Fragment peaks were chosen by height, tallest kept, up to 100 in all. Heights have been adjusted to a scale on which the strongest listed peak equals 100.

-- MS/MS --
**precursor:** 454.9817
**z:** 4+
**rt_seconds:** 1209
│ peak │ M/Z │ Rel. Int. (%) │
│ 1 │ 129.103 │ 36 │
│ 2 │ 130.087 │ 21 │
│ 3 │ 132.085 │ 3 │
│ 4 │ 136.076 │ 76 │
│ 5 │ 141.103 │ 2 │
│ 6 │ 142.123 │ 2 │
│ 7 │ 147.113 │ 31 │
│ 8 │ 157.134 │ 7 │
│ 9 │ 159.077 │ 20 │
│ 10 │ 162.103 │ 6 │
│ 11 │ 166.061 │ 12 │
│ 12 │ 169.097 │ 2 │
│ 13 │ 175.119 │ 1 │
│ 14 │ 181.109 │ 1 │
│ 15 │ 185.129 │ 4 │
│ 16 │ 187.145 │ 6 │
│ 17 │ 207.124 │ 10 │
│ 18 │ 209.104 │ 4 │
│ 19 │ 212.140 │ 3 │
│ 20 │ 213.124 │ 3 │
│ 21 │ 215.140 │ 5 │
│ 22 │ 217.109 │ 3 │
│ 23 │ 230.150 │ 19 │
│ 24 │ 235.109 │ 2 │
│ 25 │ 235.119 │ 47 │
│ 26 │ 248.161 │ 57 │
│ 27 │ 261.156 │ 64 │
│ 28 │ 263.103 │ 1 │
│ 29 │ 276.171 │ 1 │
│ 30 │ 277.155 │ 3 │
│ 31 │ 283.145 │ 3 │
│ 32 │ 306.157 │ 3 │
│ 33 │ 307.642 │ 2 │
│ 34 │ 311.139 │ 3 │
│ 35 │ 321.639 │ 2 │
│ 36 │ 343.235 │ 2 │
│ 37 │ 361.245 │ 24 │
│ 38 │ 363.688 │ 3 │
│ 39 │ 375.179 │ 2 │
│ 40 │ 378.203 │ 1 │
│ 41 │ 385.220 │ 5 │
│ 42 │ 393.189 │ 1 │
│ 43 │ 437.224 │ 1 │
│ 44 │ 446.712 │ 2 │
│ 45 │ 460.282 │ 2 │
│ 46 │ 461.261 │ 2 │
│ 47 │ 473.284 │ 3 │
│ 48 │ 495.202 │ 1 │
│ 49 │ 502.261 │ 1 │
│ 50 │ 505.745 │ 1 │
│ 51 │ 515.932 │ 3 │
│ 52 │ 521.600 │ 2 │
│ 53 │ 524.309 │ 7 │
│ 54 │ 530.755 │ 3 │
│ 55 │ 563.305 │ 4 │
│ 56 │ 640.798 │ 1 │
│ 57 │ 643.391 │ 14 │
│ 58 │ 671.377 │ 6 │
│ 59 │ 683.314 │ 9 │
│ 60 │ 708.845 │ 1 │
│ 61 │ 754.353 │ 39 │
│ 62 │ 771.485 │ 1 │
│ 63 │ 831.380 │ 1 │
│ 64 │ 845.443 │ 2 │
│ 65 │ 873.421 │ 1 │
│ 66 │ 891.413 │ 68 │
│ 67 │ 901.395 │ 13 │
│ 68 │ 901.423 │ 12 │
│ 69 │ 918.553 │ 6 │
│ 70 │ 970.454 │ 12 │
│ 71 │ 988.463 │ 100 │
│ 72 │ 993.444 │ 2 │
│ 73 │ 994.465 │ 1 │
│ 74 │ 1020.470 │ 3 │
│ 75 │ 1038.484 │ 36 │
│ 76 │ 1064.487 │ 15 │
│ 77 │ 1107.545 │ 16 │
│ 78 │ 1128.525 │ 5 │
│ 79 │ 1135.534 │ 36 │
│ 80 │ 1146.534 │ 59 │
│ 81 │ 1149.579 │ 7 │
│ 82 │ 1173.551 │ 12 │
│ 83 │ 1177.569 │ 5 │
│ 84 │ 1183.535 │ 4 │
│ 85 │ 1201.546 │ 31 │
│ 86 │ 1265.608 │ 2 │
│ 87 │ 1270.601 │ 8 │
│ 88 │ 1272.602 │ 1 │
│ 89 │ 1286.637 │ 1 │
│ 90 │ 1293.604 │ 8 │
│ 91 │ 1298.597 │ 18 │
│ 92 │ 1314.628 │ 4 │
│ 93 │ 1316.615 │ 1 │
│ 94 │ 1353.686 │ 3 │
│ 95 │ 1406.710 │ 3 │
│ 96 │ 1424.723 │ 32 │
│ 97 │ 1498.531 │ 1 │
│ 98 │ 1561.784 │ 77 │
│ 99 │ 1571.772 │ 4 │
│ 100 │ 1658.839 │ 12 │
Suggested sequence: SAPHATRYFDFYITK
P(correct): 99%
PTMs: none; Molecular formula: C86H121N21O23; Calculated mass: 1815.8944 Da; Mass error: +1.8 ppm; Explained intensity: 42%; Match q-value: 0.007; Protein: Chitin-binding protein CbpD (cbpD, Q9I589); Protein positions: 126-140; Protein's organism: Pseudomonas aeruginosa; Termini: one end was not made by the enzyme
Assigned peaks: 147.11 = y1 +K, 248.16 = y2 +T, 361.25 = y3 +I, 524.31 = y4 +Y, 671.38 = y5 +F, 1353.69 = y10, 1424.72 = y11 +A, 1561.78 = y12 +H, 1658.84 = y13 +P, 159.08 = b2 +SA, 393.19 = b4 +PH, 1146.53 = b10, 1293.60 = b11 +F, 129.10 = y1-H2O, 130.09 = y1-NH3, 230.15 = y2-H2O, 343.24 = y3-H2O, 1406.71 = y11-H2O, 375.18 = b4-H2O, 1128.53 = b10-H2O, 1265.61 = a11, 306.16 = internal-APH, 378.20 = internal-YIT, 563.31 = internal-PHATR, 136.08 = imm Y

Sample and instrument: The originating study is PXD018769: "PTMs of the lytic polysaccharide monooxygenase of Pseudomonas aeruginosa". Species of origin: Pseudomonas aeruginosa. The sample: material: purified CbpD protein. The protein sample was treated with trypsin for digestion. The experiment used Q Exactive as its mass spectrometer.